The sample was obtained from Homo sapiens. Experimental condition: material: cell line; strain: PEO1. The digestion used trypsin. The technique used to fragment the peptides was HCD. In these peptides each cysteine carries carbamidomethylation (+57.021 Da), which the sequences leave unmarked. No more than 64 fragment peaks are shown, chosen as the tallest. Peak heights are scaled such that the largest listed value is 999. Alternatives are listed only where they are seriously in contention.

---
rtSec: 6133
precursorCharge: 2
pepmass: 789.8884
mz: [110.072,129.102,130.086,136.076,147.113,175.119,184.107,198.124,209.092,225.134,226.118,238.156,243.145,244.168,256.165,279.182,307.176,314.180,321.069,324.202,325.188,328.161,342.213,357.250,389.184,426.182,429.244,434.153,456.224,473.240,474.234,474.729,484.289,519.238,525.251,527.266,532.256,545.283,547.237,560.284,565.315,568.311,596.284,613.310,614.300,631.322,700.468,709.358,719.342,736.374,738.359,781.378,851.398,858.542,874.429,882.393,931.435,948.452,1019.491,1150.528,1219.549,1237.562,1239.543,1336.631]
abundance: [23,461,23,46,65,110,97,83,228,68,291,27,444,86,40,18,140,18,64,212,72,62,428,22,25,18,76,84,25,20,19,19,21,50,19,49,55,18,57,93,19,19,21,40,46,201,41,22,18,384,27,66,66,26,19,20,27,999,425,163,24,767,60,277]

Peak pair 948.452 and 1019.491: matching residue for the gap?
The separation is 71.039, consistent with alanine (A) at residue mass 71.037.

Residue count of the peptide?
15 residues.

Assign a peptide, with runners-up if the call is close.
NKVSMAPDGNGGLYR [confident, 99%]

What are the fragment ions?
175.119 = y1+, 736.374 = y7+, 851.398 = y8+, 948.452 = y9+, 474.729 = y9++, 1019.491 = y10+, 1150.528 = y11+, 1237.562 = y12+, 1336.631 = y13+, 243.145 = b2+, 342.213 = b3+, 429.244 = b4+, 560.284 = b5+, 631.322 = b6+, 719.342 = y7-NH3+, 931.435 = y9-NH3+, 1219.549 = y12-H2O+, 225.134 = b2-H2O+, 226.118 = b2-NH3+, 324.202 = b3-H2O+, 325.188 = b3-NH3+, 613.310 = b6-H2O+, 614.300 = b6-NH3+, 781.378 = parent-NH3++, 389.184 = int. VSMA, 136.076 = imm Y

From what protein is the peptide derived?
UDP-N-acetylhexosamine pyrophosphorylase (UAP1, Q16222), residues 214 to 228.

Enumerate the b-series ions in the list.
b2, b3, b4, b5 and b6.

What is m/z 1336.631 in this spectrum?
Peak m/z 1336.631 -> y13+: the last 13 residues (VSMAPDGNGGLYR), charge 1+.